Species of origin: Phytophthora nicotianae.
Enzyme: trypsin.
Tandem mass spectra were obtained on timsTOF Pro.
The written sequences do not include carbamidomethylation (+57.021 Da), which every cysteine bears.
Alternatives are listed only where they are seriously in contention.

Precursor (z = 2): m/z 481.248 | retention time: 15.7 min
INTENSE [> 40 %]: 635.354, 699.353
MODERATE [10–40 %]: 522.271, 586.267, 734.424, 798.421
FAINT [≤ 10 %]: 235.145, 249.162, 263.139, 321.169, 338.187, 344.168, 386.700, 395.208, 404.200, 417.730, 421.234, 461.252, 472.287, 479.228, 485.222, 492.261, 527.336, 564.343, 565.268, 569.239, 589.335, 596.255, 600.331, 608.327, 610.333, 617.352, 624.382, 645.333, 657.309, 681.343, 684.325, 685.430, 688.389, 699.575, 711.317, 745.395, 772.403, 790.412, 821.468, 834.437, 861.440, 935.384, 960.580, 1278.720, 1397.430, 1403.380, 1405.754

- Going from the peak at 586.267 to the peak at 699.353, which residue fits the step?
  Gap: 113.086 | Match: leucine or isoleucine (L/I) | Residue mass: 113.084

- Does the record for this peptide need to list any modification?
  Yes, it bears oxidation on M5.

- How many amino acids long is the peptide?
  7 residues long.

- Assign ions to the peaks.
  y5 at 699.353, y5-CH4SO at 635.354, y4 at 586.267, y4-CH4SO at 522.271, y6 at 798.421, y6-CH4SO at 734.424, y5-H2O at 681.343, a2 at 235.145, y3 at 485.222, y4-NH3 at 569.239, y2 at 338.187, b2 at 263.139

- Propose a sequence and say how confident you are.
  YVLTM(ox)YR, probability 99%

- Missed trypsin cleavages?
  No site was missed.